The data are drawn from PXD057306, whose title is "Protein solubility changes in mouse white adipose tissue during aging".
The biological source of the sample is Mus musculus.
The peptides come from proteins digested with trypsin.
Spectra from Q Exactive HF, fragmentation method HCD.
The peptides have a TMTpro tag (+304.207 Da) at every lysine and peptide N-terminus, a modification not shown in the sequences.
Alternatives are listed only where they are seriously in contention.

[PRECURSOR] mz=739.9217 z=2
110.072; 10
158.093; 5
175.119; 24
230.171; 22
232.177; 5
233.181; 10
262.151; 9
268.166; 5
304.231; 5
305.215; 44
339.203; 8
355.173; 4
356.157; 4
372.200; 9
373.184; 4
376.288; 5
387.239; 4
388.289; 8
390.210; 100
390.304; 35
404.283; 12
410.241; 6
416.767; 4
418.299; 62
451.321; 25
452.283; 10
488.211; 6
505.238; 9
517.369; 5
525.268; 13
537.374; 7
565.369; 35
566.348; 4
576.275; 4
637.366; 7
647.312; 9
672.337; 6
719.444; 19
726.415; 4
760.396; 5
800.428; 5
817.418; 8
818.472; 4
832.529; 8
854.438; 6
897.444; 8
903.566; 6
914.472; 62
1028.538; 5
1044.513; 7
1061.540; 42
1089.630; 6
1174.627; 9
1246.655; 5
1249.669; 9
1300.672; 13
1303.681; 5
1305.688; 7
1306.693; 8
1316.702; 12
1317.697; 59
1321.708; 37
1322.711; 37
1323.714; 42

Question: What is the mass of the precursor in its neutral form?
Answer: That works out to 1477.829 Da: (m/z − 1.00728) × 2.

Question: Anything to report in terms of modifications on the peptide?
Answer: No, there is none to report.

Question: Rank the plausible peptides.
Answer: IFPGLAADQSR
Posterior probability: 0.99

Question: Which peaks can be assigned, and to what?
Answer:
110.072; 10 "?"
158.093; 5 "y1-NH3"
175.119; 24 "y1"
230.171; 22 "?"
232.177; 5 "?"
233.181; 10 "?"
262.151; 9 "y2"
268.166; 5 "internal-PGL"
304.231; 5 "?"
305.215; 44 "tag ion"
339.203; 8 "internal-PGLA"
355.173; 4 "?"
356.157; 4 "?"
372.200; 9 "y3-H2O"
373.184; 4 "y3-NH3"
376.288; 5 "?"
387.239; 4 "?"
388.289; 8 "?"
390.210; 100 "y3"
390.304; 35 "a1"
404.283; 12 "?"
410.241; 6 "internal-PGLAA"
416.767; 4 "?"
418.299; 62 "b1"
451.321; 25 "?"
452.283; 10 "?"
488.211; 6 "y4-NH3"
505.238; 9 "y4"
517.369; 5 "?"
525.268; 13 "internal-PGLAAD"
537.374; 7 "a2"
565.369; 35 "b2"
566.348; 4 "?"
576.275; 4 "y5"
637.366; 7 "?"
647.312; 9 "y6"
672.337; 6 "?"
719.444; 19 "b4"
726.415; 4 "?"
760.396; 5 "y7"
800.428; 5 "?"
817.418; 8 "y8"
818.472; 4 "?"
832.529; 8 "b5"
854.438; 6 "?"
897.444; 8 "y9-NH3"
903.566; 6 "b6"
914.472; 62 "y9"
1028.538; 5 "?"
1044.513; 7 "y10-NH3"
1061.540; 42 "y10"
1089.630; 6 "b8"
1174.627; 9 "?"
1246.655; 5 "?"
1249.669; 9 "?"
1300.672; 13 "?"
1303.681; 5 "?"
1305.688; 7 "?"
1306.693; 8 "?"
1316.702; 12 "?"
1317.697; 59 "?"
1321.708; 37 "?"
1322.711; 37 "?"
1323.714; 42 "?"